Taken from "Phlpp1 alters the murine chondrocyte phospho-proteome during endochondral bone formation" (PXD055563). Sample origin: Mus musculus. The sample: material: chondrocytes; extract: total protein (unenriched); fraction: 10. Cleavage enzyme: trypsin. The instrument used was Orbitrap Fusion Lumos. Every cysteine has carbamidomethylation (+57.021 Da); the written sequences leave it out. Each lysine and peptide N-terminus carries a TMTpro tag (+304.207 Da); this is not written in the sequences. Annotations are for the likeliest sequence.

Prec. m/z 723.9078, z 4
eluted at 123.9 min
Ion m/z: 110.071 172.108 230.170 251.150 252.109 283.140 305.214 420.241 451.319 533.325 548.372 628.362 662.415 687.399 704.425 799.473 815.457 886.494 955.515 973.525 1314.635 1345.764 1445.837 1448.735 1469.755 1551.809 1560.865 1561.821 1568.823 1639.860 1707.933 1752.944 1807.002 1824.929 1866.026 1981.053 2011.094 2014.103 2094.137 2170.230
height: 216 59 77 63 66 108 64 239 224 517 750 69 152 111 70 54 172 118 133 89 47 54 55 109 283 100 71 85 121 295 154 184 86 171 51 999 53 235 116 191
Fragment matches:
* 451.319 = y1
* 548.372 = y2
* 662.415 = y3
* 799.473 = y4
* 1560.865 = y11
* 1707.933 = y12
* 1807.002 = y13
* 420.241 = b1
* 533.325 = b2
* 687.399 = b4
* 815.457 = b5
* 886.494 = b6
* 973.525 = b7
* 1469.755 = b11
* 1568.823 = b12
* 1639.860 = b13
* 1752.944 = b14
* 1866.026 = b15
* 1981.053 = b16
* 2094.137 = b17
* 955.515 = b7-H2O
* 1551.809 = b12-NH3
* 251.150 = int(LH)
* 252.109 = int(HN)
* 283.140 = int(PGQ)
* 110.071 = H immonium
* 305.214 = intact tag
Peptide call: DIPGQASLVFDVALLDLHNPK + a sodium ion in place of a proton (+21.982 Da) (site open) - good
Protein: Peptidyl-prolyl cis-trans isomerase FKBP9 (Fkbp9, Q9Z247)
Location: 237-257
Taxon: Mus musculus